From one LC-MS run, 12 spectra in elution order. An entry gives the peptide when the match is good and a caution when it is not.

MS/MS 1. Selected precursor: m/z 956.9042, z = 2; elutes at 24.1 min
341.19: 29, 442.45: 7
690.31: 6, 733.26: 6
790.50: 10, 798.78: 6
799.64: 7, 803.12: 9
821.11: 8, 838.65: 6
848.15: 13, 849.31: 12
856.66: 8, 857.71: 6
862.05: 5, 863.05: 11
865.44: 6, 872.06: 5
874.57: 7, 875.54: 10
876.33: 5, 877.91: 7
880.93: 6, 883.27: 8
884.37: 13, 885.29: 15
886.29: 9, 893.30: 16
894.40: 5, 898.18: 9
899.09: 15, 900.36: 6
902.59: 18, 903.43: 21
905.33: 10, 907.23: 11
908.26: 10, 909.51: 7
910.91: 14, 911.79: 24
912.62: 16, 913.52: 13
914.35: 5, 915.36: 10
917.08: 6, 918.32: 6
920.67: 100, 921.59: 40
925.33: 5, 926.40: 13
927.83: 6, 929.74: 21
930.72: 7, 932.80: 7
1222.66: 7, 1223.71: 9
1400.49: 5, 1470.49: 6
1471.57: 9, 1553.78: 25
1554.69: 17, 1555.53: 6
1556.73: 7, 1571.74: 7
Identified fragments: {"341.19": "y3", "1222.66": "y12", "733.26": "y13++", "798.78": "y14++", "856.66": "y15++", "920.67": "y16++", "690.31": "b5", "848.15": "b7", "1470.49": "b13", "1571.74": "b14", "918.32": "y9-H2O", "911.79": "y16-H2O++"}
What it could be:
1. AEDMY[Phospho]SAQSHQAATPPK via the M+1 peak (very high, 98%)
PTMs: phosphorylation on Y5
Calculated mass: 1910.7870 Da
Cleavages seen: 8 of 16
Taxon: Homo sapiens
Stretches of unproven order: S6-A7, Q8-A13, P15-K17

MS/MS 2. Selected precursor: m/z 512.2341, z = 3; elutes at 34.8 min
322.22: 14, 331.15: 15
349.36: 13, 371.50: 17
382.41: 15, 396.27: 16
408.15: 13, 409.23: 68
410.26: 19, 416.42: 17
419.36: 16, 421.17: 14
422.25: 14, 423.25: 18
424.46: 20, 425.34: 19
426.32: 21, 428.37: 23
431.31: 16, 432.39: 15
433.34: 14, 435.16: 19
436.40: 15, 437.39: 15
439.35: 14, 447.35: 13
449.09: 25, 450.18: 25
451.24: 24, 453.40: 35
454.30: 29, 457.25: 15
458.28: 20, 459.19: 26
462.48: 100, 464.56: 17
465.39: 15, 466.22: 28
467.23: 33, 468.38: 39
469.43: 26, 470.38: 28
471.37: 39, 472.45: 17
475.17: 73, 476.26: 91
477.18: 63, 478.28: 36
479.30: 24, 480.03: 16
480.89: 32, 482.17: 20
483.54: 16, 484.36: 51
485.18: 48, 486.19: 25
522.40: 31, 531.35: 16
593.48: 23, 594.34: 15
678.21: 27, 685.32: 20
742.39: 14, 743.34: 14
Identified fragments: {"322.22": "y2", "409.23": "y3", "522.40": "y4", "593.48": "y5", "462.48": "y7++", "471.37": "b7++", "410.26": "y3 M+1"}
What it could be:
1. RNEPNSY[Phospho]AISFR via the M+1 peak (very low, 35%)
2. RNEPNS[Phospho]YAISFR via the M+1 peak (very low, 5%)

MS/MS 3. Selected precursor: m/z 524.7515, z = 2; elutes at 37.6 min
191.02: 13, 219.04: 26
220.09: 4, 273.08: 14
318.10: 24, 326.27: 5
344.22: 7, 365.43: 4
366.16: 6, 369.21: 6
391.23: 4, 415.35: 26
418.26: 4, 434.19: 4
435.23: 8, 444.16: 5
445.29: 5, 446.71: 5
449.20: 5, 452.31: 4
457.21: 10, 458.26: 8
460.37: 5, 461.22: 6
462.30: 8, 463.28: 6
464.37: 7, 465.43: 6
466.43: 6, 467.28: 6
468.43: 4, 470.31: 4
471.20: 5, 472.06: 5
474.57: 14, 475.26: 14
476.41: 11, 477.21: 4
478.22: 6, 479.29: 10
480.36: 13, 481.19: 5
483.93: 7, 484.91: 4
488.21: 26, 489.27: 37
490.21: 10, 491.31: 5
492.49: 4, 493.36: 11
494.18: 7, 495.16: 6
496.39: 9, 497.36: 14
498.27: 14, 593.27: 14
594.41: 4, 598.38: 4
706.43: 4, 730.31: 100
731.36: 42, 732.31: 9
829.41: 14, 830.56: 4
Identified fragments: {"452.31": "y4", "730.31": "y6", "829.41": "y7", "219.04": "b2", "318.10": "b3", "435.23": "y4-NH3", "498.27": "b5-H3PO4", "191.02": "a2", "415.35": "b4 or y7++", "475.26": "prec-H3PO4++", "830.56": "y7 M+1"}
What it could be:
1. FAVPT[Phospho]YAAK via the M+1 peak (moderate, 65%)

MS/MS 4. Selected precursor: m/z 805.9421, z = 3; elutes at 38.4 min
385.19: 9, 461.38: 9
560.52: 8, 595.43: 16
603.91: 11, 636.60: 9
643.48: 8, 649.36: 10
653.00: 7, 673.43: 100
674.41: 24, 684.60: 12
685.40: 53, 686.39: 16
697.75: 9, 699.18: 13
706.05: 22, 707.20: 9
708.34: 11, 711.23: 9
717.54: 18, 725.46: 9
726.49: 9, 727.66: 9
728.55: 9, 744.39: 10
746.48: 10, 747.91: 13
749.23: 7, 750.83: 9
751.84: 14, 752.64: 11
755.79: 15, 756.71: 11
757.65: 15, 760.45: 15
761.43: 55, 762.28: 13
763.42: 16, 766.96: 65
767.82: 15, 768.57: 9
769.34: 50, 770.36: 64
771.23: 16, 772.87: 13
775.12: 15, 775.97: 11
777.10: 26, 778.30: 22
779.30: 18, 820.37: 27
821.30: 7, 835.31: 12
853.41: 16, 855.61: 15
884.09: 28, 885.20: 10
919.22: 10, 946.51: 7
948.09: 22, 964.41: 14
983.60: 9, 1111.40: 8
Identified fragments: {"763.42": "y5", "820.37": "y6", "653.00": "y10++", "717.54": "y11++", "855.61": "y13++", "884.09": "y14++", "948.09": "y16++", "649.36": "b6", "853.41": "b8", "1111.40": "b10", "747.91": "b13++", "964.41": "b9-H2O", "749.23": "b14-H3PO4++", "821.30": "y6 M+1"}
What it could be:
1. FEDEGAGFEES[Phospho]SETGDY[Phospho]EEK via the M+1 peak (low, 60%)
2. FEDEGAGFEESS[Phospho]ETGDY[Phospho]EEK via the M+1 peak (very low, 25%)
Taxon: Homo sapiens

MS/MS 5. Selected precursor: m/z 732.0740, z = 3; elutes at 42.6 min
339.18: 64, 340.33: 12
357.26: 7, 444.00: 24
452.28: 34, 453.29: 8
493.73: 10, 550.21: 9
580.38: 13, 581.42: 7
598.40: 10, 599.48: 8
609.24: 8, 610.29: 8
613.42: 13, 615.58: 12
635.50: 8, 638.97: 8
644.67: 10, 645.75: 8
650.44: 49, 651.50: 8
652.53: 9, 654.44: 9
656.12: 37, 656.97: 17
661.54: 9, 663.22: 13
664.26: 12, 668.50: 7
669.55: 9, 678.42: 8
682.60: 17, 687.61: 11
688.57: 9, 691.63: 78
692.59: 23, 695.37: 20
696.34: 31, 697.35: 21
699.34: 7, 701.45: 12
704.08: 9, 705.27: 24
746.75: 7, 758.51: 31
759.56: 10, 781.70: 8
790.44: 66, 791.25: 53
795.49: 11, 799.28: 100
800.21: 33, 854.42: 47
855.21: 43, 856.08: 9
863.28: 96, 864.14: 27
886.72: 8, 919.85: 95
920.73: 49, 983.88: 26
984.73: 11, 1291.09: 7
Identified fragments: {"661.54": "y7", "758.51": "y8", "886.72": "y9", "444.00": "y9++", "493.73": "y10++", "550.21": "y11++", "663.22": "y13++", "691.63": "y14++", "799.28": "y16++", "863.28": "y17++", "919.85": "y18++", "613.42": "y18+++", "983.88": "y19++", "656.12": "y19+++", "357.26": "b3", "598.40": "b5", "682.60": "y14-H2O++", "339.18": "b3-H2O", "452.28": "b4-H2O", "580.38": "b5-H2O", "795.49": "b7-H2O", "581.42": "b5-H2O M+1", "759.56": "y8 M+1"}
What it could be:
1. EVQLQQSGPELVKPGASVKIS (very high, 99%)
PTMs: none
Calculated mass: 2193.2005 Da
Cleavages seen: 11 of 20
Stretches of unproven order: E1-V2, Q6-S7, P9-E10, G15-S21

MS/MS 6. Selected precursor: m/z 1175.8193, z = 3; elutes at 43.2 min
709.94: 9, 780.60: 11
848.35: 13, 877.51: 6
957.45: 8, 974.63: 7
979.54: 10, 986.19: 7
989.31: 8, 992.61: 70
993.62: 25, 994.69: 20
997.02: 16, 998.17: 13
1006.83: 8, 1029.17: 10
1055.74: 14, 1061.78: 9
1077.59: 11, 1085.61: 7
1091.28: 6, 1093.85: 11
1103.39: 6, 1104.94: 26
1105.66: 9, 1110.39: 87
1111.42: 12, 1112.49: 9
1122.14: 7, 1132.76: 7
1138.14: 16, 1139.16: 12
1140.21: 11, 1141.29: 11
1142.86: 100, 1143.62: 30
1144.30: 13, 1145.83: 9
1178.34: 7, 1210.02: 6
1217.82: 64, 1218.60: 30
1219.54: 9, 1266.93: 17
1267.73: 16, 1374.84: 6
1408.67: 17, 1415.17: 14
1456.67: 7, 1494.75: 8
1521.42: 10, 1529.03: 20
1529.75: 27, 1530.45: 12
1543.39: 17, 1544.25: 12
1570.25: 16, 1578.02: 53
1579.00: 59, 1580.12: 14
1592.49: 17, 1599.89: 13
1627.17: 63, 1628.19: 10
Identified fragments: {"1055.74": "y16++", "1105.66": "y17++", "1494.75": "y24++", "997.02": "y24+++", "780.60": "b7", "992.61": "b9", "1627.17": "b27++", "1006.83": "y16-H3PO4++", "974.63": "b9-H2O", "1578.02": "b27-H3PO4++", "1266.93": "y20++ or b22-H3PO4++", "1142.86": "prec-H3PO4+++", "993.62": "b9 M+1"}
What it could be:
1. VQIPVSRPDPEPVSDN[Deamidated]EEDS[Phospho]Y[Phospho]DEEIHDPR via the M+1 peak (high, 85%)
PTMs: deamidation on N16, phosphorylation on S20 and phosphorylation on Y21
Calculated mass: 3523.4342 Da
Cleavages seen: 6 of 28
Taxon: Homo sapiens
Stretches of unproven order: V1-V5, S6-R7, P8-D9, P10-P12, S14-D27, P28-R29

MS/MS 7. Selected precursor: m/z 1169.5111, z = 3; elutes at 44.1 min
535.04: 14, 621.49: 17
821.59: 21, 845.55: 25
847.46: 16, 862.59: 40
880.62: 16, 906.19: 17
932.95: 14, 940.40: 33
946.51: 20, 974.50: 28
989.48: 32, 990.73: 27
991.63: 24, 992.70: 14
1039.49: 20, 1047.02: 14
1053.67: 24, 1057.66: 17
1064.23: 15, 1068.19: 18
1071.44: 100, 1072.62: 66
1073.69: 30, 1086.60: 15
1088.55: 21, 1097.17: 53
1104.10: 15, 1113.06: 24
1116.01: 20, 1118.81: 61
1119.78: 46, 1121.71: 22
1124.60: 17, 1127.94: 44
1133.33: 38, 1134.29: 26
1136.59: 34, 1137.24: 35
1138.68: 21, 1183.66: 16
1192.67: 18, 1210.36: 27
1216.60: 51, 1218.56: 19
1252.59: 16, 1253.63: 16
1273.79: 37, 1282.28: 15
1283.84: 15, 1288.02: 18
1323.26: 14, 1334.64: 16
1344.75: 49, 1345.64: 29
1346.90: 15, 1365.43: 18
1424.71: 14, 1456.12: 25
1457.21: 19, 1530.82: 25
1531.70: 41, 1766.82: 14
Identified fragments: {"845.55": "y9", "974.50": "y10", "1071.44": "y11", "1344.75": "y14", "821.59": "y17++", "940.40": "y19++", "1097.17": "y22++", "1323.26": "y26++", "1456.12": "y29++", "1088.55": "b10", "1216.60": "b11", "862.59": "b9-H3PO4", "1766.82": "b17-H3PO4", "1068.19": "b21-H3PO4++", "1118.81": "b22-H3PO4++", "1282.28": "b25-H3PO4++", "1273.79": "y13 or y25++", "1136.59": "prec-H3PO4+++", "1072.62": "y11 M+1", "1345.64": "y14 M+1"}
What it could be:
1. VEEAS[Phospho]PPAVQQPTDPAS[Phospho]PTVATTPEPVGSDAGDK via the M+1 peak (moderate, 65%)
2. VEEAS[Phospho]PPAVQQPT[Phospho]DPASPTVATTPEPVGSDAGDK via the M+1 peak (very low, 20%)
Taxon: Homo sapiens

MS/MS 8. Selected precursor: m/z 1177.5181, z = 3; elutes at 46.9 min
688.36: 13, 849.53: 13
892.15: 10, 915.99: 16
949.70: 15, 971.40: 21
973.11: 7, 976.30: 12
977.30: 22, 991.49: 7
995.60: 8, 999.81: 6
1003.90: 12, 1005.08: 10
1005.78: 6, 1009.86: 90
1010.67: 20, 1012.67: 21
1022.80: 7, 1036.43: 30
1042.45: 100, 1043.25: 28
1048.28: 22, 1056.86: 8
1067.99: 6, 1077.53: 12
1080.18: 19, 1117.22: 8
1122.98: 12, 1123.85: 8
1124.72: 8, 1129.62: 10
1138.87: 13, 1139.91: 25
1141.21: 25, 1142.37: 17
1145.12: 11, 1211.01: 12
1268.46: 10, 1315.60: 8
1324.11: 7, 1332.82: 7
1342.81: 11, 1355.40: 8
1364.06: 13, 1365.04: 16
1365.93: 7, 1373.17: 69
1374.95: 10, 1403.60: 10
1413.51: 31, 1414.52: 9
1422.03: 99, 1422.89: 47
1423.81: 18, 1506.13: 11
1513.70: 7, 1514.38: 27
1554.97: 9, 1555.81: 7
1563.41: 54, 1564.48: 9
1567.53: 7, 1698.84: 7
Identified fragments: {"1012.67": "y10", "1342.81": "y13", "976.30": "y18++", "1117.22": "y20++", "1268.46": "y23++", "1373.17": "y25++", "915.99": "y25+++", "1422.03": "y26++", "1514.38": "y28++", "1009.86": "y28+++", "1042.45": "y29+++", "1080.18": "y30+++", "688.36": "b6", "995.60": "b9", "1067.99": "y20-H3PO4++", "1324.11": "y25-H3PO4++", "1513.70": "y29-H3PO4++"}
What it could be:
1. EYIPGQPPLSQSS[Phospho]DSS[Phospho]PTRNSEPAGLETPEAK via the M+1 peak (very low, 15%)
2. EYIPGQPPLSQSS[Phospho]DS[Phospho]SPTRN[Deamidated]SEPAGLETPEAK (very low, 15%)
3. EYIPGQPPLS[Phospho]QSSDSS[Phospho]PTRNSEPAGLETPEAK via the M+1 peak (very low, 10%)
4. EYIPGQPPLSQSS[Phospho]DS[Phospho]SPTRNSEPAGLETPEAK via the M+1 peak (very low, 5%)

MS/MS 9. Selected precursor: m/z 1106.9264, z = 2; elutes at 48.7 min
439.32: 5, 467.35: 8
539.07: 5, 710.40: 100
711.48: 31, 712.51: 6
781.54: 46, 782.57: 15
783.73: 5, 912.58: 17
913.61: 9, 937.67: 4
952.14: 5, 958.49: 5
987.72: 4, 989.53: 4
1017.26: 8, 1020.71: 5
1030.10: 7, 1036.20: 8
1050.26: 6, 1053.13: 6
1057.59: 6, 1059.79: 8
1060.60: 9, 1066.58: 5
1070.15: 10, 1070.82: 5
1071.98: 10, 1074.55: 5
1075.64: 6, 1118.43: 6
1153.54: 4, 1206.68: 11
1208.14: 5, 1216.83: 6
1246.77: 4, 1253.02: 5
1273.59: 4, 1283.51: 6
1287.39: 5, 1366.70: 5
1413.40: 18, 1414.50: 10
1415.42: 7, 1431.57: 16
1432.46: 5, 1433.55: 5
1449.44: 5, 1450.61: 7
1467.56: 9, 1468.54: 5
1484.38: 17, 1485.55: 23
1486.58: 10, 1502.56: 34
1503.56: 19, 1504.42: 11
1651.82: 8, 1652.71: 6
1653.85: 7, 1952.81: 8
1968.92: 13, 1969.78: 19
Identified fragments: {"710.40": "y8", "781.54": "y9", "912.58": "y10", "1059.79": "y11", "1206.68": "y12", "1651.82": "y15", "1153.54": "b9", "1431.57": "b11", "1502.56": "b12", "1968.92": "b18", "467.35": "y5-H2O", "1283.51": "b10-NH3", "1413.40": "b11-H2O", "1484.38": "b12-H2O", "1485.55": "b12-NH3", "711.48": "y8 M+1", "782.57": "y9 M+1", "913.61": "y10 M+1", "1432.46": "b11 M+1", "1486.58": "b12-NH3 M+1", "1503.56": "b12 M+1", "1652.71": "y15 M+1", "1969.78": "b18 M+1"}
What it could be:
1. DNDSESDY[Phospho]M[Oxidation]FMAPGAGAIPK via the M+1 peak (high, 90%)
PTMs: phosphorylation on Y8 and oxidation on M9
Calculated mass: 2210.8538 Da
Cleavages seen: 7 of 19
Taxon: Homo sapiens
Stretches of unproven order: D1-E5, S6-Y8, P13-I18, P19-K20

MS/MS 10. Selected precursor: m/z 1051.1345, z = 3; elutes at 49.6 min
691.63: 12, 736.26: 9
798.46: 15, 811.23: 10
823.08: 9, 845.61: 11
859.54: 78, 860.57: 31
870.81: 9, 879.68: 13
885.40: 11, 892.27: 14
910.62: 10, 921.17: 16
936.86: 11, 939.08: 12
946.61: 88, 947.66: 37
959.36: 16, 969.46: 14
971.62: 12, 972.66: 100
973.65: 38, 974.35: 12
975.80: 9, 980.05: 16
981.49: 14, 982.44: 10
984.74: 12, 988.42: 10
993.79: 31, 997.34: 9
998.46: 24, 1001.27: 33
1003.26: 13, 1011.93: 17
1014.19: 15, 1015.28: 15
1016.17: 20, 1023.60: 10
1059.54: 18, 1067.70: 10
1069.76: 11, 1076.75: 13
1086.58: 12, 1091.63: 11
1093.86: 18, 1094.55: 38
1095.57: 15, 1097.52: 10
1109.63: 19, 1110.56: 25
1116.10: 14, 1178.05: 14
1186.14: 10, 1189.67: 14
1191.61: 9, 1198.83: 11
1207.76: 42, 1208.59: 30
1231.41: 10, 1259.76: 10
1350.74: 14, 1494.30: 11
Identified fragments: {"691.63": "y7", "859.54": "y9", "946.61": "y10", "1059.54": "y11", "972.66": "y19++", "1094.55": "b10", "1207.76": "b11", "1003.26": "b18++", "1109.63": "b11-H3PO4", "1189.67": "b11-H2O", "879.68": "b16-H2O++", "1186.14": "y23++ or b22-H2O++", "860.57": "y9 M+1", "947.66": "y10 M+1", "1095.57": "b10 M+1", "1208.59": "b11 M+1"}
What it could be:
1. VEGS[Phospho]PTEEANLPTELQDNSLSPAASEAGEK via the M+1 peak (moderate, 75%)
2. VEGSPT[Phospho]EEAN[Deamidated]LPTELQDNSLSPAASEAGEK (very low, 5%)
3. VEGSPT[Phospho]EEANLPTELQDNSLSPAASEAGEK via the M+1 peak (very low, 5%)
Taxon: Homo sapiens

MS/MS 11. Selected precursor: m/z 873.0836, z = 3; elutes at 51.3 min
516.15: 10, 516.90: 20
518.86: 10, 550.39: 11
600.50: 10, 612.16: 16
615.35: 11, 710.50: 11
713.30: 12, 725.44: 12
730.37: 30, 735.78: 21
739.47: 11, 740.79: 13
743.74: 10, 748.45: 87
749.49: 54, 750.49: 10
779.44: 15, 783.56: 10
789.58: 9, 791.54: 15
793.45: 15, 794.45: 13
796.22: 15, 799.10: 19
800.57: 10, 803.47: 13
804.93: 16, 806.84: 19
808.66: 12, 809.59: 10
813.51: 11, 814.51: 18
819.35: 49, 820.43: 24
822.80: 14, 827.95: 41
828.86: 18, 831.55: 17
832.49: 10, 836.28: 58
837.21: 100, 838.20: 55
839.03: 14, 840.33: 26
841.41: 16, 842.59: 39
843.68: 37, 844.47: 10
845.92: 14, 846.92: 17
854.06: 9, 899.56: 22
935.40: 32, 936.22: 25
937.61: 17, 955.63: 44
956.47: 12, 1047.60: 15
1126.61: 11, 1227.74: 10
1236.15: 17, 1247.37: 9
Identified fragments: {"550.39": "y6", "748.45": "y8", "819.35": "y9", "1047.60": "y11", "831.55": "y16++", "842.59": "b8", "955.63": "b9", "1227.74": "b12", "899.56": "b16++", "935.40": "b17++", "725.44": "b7-H2O", "937.61": "y18++ or b9-H2O", "749.49": "y8 M+1", "820.43": "y9 M+1", "956.47": "b9 M+1"}
What it could be:
1. VQETGDIVISNAY[Phospho]VDLAPTSGTSAK via the M+1 peak (moderate, 65%)
2. VQETGDIVIS[Phospho]NAYVDLAPTSGTSAK via the M+1 peak (very low, 15%)
3. VQETGDIVISN[Deamidated]AY[Phospho]VDLAPTSGTSAK (very low, 10%)
Taxon: Homo sapiens

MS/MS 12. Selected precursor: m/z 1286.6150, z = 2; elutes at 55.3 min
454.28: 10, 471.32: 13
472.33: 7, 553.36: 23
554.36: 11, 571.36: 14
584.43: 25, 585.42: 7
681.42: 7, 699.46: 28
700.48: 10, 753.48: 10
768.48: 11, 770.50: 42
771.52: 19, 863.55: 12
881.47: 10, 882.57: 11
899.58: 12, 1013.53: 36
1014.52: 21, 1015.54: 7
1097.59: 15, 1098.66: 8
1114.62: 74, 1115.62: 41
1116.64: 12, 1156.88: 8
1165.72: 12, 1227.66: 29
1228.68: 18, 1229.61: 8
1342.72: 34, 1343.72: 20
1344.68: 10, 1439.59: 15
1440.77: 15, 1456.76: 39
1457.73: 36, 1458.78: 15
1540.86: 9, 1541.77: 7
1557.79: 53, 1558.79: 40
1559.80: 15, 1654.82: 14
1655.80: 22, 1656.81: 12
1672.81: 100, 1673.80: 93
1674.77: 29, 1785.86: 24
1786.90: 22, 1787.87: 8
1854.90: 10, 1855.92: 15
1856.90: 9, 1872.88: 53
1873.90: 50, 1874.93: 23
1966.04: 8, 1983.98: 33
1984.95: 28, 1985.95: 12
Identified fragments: {"471.32": "y4", "584.43": "y5", "770.50": "y7", "1013.53": "y8", "1114.62": "y9", "1227.66": "y10", "1342.72": "y11", "1456.76": "y12", "1557.79": "y13", "1672.81": "y14", "1785.86": "y15", "1872.88": "y16", "472.33": "b4", "571.36": "b5", "899.58": "b8", "1014.52": "b9", "1229.61": "b11", "753.48": "y7-NH3", "1654.82": "y14-H2O", "1655.80": "y14-NH3", "1983.98": "y17-NH3", "553.36": "b5-H2O", "768.48": "b7-H2O", "881.47": "b8-H2O", "882.57": "b8-NH3", "1540.86": "b14-H2O", "454.28": "b4-H2O or y4-NH3", "699.46": "y6 or b6", "1097.59": "b10-H2O or y9-NH3", "1854.90": "b16-H2O or y16-H2O", "1855.92": "y16-NH3 or b16-NH3", "585.42": "y5 M+1", "771.52": "y7 M+1", "1015.54": "b9 M+1", "1228.68": "y10 M+1", "1343.72": "y11 M+1", "1656.81": "y14-NH3 M+1", "1673.80": "y14 M+1", "1786.90": "y15 M+1", "1873.90": "y16 M+1", "1984.95": "y17-NH3 M+1"}
What it could be:
1. EITQVQSLDTNDITY[Phospho]ADLNLPK via the M+1 peak (very high, 98%)
PTMs: phosphorylation on Y15
Calculated mass: 2570.2153 Da
Cleavages seen: 14 of 21
Taxon: Homo sapiens
Stretches of unproven order: E1-Q4, A16-D17, N19-K22

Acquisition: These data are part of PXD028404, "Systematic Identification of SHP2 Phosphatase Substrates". Derived from Homo sapiens. Conditions of this sample: strain: HEK293 SHP2 knockout; material: cells; genotype: SHP2 C459S/D425A substrate-trapping mutant; treatment: EGF; extract: global, PT66 phosphotyrosine antibody and PolyMAC enrichment. Proteolysis: trypsin. MS instrument: LTQ Orbitrap Velos | fragmentation: CID. Fragments were measured at unit resolution, so match them within 0.5 m/z.